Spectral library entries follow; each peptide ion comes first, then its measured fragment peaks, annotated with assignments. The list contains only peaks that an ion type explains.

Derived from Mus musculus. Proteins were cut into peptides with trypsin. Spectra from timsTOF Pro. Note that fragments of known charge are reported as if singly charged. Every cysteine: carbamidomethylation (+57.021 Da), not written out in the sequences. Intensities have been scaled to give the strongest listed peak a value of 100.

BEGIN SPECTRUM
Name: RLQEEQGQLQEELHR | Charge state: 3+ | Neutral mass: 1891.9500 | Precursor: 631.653
# mass/charge,Rel. Int.,label
398.250,7.2,b3
425.256,8.4,y3
485.237,2.8,b8^2
499.296,2.8,a4
527.290,20.9,b4
554.302,17.4,y4
656.330,37.5,b5
665.328,4.4,y5-H2O
683.343,54.8,y5
756.401,2.4,a6
784.391,33.8,b6
794.379,5.2,y6-NH3
811.401,67.8,y6
823.393,4.5,b7-H2O
841.411,34.8,b7
924.483,21.8,y7
941.473,4.6,a8
952.452,4.2,b8-NH3
969.470,43.4,b8
1035.519,3.6,y8-NH3
1052.540,2.5,y8
1082.554,11.1,b9
1210.607,4.0,b10
1220.606,4.5,y10-NH3
1339.658,6.8,b11
1468.701,5.7,b12
1892.946,100.0,precursor
END SPECTRUM
Confidence: 99%

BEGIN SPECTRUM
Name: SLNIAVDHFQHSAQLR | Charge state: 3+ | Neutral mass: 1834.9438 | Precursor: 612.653
# mass/charge,Rel. Int.,label
315.163,11.4,b3
423.201,4.5,int(AVDH)
428.248,6.4,b4
499.266,5.6,b9^2
711.394,15.7,y6
809.908,5.7,y14-NH3^2
839.447,10.4,y7
969.493,4.6,y8-NH3
986.505,11.3,y8
1123.574,17.7,y9
1238.608,33.7,y10
1337.669,45.0,y11
1408.708,100.0,y12
1521.801,68.9,y13
1635.835,75.5,y14
END SPECTRUM
Confidence: 99%